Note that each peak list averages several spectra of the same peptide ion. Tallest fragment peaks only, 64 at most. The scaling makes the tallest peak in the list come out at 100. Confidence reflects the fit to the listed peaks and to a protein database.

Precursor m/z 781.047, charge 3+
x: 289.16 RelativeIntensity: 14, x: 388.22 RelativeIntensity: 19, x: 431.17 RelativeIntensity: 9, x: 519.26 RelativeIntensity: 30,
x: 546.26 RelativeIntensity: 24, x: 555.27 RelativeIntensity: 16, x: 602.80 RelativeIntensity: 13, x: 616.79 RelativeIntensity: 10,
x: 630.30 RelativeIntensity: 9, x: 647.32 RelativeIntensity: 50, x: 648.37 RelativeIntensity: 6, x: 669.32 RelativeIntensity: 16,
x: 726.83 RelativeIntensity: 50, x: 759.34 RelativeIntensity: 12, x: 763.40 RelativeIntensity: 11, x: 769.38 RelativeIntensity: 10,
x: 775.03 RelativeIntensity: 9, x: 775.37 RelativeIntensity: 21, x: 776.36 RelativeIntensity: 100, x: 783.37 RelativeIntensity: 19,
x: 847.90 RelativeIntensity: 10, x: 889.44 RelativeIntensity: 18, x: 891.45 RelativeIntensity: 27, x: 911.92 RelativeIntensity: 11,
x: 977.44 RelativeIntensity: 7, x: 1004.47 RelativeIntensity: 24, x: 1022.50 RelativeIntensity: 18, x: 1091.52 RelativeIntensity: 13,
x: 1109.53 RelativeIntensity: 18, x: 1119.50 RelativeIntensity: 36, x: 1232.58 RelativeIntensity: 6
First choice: VLANHIDQMSIDDIEQMVNR
How sure: 99%
Chemical formula: C97H161N29O34S2; Cleavages seen: 13 of 19; Protein match: DNA replication licensing factor MCM3 homolog 2 (ROA2, Q9SX04); Species: Zea mays; Residues whose order the peaks leave open: V1-I6, N19-R20
Labelled peaks: y2 (289.16) | y3 (388.22) | internal-SIDD (431.17) | y4 (519.26) | b10-H2O++ (546.26) | b10++ (555.27) | b11-H2O++ (602.80) | y10++ (616.79) | y5-NH3 (630.30) | y5 (647.32) | b6 (648.37) | b12++ (669.32) | b13++ (726.83) | y6-NH3 (759.34) | b7 (763.40) | p-H2O+++ (775.03) | p-NH3+++ (775.37) | y6 (776.36) | b14++ (783.37) | b15++ (847.90) | y7 (889.44) | b8 (891.45) | b16++ (911.92) | b17++ (977.44) | y8 (1004.47) | b9 (1022.50) | b10-H2O (1091.52) | b10 (1109.53) | y9 (1119.50) | y10 (1232.58)

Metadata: The material is from Zea mays. Frag. method: CID.